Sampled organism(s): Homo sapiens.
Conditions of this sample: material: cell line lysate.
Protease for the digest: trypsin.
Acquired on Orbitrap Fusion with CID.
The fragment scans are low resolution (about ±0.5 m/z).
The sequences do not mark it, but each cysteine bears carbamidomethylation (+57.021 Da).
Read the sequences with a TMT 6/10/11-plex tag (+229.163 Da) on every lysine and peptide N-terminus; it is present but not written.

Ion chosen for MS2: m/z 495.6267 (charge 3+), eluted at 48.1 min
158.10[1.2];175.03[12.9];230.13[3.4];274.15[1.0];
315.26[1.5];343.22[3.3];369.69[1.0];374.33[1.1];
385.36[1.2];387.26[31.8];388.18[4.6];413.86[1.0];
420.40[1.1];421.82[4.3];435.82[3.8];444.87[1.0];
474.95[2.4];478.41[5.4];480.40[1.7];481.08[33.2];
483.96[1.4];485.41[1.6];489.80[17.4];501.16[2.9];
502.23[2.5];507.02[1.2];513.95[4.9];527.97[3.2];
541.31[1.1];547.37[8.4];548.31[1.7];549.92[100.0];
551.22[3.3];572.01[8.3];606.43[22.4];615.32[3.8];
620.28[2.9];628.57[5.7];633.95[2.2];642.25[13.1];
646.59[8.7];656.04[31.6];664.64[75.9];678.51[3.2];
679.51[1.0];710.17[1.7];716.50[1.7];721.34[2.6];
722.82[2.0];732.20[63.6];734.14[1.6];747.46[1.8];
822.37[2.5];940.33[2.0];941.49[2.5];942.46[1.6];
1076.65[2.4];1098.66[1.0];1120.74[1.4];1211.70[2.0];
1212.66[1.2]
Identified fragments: nothing assigned
Interpretation: no confident match